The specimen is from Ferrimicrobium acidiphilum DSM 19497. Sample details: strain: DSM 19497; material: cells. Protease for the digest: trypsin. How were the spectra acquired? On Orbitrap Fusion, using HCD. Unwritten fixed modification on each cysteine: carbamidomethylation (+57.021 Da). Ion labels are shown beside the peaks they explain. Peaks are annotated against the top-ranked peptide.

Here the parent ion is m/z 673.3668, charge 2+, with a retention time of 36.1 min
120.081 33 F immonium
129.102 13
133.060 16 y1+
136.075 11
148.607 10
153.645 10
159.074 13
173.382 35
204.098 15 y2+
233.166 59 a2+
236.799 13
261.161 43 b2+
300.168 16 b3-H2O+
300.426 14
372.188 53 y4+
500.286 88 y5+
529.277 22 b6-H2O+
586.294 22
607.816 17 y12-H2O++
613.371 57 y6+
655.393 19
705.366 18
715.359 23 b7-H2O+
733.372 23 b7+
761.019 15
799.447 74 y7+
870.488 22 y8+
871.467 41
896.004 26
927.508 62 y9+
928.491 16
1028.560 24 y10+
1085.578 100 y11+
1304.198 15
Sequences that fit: {"LFGTGAWIKPAAN": "99%"}
Theoretical neutral mass: 1344.7190 Da
Precursor error: +0.0 ppm
Bond coverage: 10 of 12
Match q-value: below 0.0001
Protein: Uncharacterized protein (FEAC_15850, A0A0D8FU46)
Precursor neutral mass: 1344.719 Da
Order not fixed by the main ion series: L1-F2, P10-A11